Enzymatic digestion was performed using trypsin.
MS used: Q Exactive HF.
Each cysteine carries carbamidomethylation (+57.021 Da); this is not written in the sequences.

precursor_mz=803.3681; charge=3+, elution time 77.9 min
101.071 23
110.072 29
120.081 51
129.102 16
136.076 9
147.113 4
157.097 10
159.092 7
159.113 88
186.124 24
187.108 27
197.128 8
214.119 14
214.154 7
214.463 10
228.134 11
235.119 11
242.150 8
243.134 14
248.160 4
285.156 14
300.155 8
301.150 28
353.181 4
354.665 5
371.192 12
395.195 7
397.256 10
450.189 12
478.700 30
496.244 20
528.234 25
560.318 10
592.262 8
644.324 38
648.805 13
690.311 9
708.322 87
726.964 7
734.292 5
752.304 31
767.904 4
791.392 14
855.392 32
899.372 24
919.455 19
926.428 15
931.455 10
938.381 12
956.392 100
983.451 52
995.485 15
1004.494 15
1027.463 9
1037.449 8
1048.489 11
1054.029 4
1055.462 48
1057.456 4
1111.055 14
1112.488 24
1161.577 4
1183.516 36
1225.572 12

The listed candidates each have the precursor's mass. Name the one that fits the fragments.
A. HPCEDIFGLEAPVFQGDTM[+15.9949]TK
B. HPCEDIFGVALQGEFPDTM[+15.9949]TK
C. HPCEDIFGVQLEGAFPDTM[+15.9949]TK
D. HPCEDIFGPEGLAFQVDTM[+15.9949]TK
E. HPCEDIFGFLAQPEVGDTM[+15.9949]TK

Answer: C

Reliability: 0.99
Annotation: y1 at 147.11, y2 at 248.16, y3 at 395.20, y4 at 496.24, y6 at 708.32, y6^2 at 354.67, y7 at 855.39, y8 at 926.43, y9 at 983.45, y10 at 1112.49, y11 at 1225.57, b2 at 235.12, b6 at 752.30, b7 at 899.37, b7^2 at 450.19, b8 at 956.39, b8^2 at 478.70, b9 at 1055.46, b9^2 at 528.23, b10 at 1183.52, b10^2 at 592.26, b11^2 at 648.81, y1-H2O at 129.10, y6-CH4SO at 644.32, y6-H2O at 690.31, y7-CH4SO at 791.39, y9-CH4SO at 919.46, y10-CH4SO at 1048.49, y11-CH4SO at 1161.58, b6-H2O at 734.29, b8-H2O at 938.38, b9-H2O at 1037.45, a9 at 1027.46, int. GV at 157.10, int. QL-CO at 214.15, int. VQ at 228.13, int. QL at 242.15, int. LE at 243.13, int. GVQ at 285.16, int. LEG at 300.16, int. QLE-H2O at 353.18, int. QLE at 371.19, Q immonium at 101.07, H immonium at 110.07, F immonium at 120.08